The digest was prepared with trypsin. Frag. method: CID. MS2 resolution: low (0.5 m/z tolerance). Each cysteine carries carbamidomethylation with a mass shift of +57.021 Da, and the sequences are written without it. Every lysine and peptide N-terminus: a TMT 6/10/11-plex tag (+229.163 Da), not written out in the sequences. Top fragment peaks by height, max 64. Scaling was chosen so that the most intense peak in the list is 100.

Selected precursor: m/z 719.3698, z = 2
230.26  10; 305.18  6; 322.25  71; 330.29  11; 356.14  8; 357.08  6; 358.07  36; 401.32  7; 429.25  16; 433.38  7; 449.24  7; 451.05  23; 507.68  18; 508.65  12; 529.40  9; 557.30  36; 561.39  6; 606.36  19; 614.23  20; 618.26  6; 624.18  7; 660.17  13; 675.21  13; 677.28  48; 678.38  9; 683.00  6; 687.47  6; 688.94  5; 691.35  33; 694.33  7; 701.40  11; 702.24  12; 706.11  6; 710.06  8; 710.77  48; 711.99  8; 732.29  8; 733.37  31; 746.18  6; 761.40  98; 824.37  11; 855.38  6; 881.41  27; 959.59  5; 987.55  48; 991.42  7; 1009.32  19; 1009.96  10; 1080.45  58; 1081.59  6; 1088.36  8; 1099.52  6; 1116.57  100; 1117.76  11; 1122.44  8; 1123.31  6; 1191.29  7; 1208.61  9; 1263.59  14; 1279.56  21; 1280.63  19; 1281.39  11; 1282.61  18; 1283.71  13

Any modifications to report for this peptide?
No modification to report.

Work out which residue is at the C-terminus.
It is arginine (R).

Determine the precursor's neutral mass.
Computed: 1436.725 Da. Method: (m/z − 1.00728) × 2.

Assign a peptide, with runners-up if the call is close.
  QAQGFPEEFR (prob. 0.99)

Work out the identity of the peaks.
mz,ion
1116.57,b8
761.40,b5
322.25,y2
1080.45,y9
987.55,b7
710.77,precursor-H2O(2+)
677.28,y5
358.07,b1
557.30,b3
881.41,y7
614.23,b4
1009.32,y8
429.25,b2
1263.59,b9
1117.76,b8 M+1
824.37,y6
330.29,a1 or y5-H2O(2+)
678.38,y5 M+1
529.40,a3
991.42,y8-H2O
401.32,a2
305.18,y2-NH3
1081.59,y9 M+1
1099.52,b8-NH3

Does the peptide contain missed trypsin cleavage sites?
No missed cleavages.

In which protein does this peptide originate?
Spectrin beta chain, erythrocytic (SPTB, P11277, Homo sapiens), residues 805 to 814 (other genes whose proteins hold it: 1).